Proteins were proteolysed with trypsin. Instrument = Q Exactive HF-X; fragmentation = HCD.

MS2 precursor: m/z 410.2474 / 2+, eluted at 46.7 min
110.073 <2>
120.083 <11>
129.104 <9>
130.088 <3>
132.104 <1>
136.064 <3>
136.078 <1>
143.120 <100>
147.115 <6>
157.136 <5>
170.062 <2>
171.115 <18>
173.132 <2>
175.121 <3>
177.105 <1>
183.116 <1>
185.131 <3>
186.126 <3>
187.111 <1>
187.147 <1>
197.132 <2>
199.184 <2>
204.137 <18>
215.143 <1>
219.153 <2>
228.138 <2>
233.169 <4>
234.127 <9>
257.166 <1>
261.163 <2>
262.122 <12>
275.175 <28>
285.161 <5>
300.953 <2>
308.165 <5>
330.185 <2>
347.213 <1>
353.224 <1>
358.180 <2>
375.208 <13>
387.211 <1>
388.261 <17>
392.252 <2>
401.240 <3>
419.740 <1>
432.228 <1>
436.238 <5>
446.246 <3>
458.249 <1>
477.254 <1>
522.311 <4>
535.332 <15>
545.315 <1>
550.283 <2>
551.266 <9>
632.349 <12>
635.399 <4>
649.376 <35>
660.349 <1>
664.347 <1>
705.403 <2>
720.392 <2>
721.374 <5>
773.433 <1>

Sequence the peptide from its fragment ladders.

The precursor appears at m/z 410.2474 with charge 2+; its neutral mass is 818.480 Da.

The y series goes from the C-terminus, and its starting value is water plus a proton (19.018):
y1 147.115: +128.097 = K
y2 204.137: +57.022 = G
y3 275.175: +71.038 = A
y4 388.261: +113.086 = L/I
y5 535.332: +147.071 = F
y6 649.376: +114.044 = N
Between the last y ion and the whole peptide (MH+): 170.11 = a gap, perhaps A + V, or G + L/I

b ladder, starting at 1.007 for a proton, read from the N-terminus:
b2 171.115: +170.108 = a gap, perhaps A + V, or G + L/I
b3 285.161: +114.046 = N
b4 432.228: +147.067 = F
b5 545.315: +113.087 = L/I
Remaining mass between the last b ion and MH+ - H2O: 256.16 = a gap, perhaps K + Q

Together the steps give <gap 170.108>NFLAGK, with each open stretch written as its mass. Read L as L or I.

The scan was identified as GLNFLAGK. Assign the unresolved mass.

GL accounts for the 170.108 gap (calc. 170.106).
The peptide's calculated mass is 818.465 Da.

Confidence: confident
Identified fragments:
143.120  a(2)
649.376  y(6)
275.175  y(3)
204.137  y(2)
171.115  b(2)
388.261  y(4)
535.332  y(5)
375.208  int(LNF)
632.349  y(6)-NH3
262.122  int(NF)
120.083  imm F
234.127  int(NF-CO)
129.104  y(1)-H2O
147.115  y(1)
285.161  b(3)
157.136  int(LA-CO)
233.169  int(FL-CO)
130.088  y(1)-NH3
186.126  y(2)-H2O
185.131  int(LA)
446.246  int(NFLA)
401.240  parent-H2O++
261.163  int(FL)
228.138  int(LN)
545.315  b(5)
187.111  y(2)-NH3
432.228  b(4)
257.166  a(3)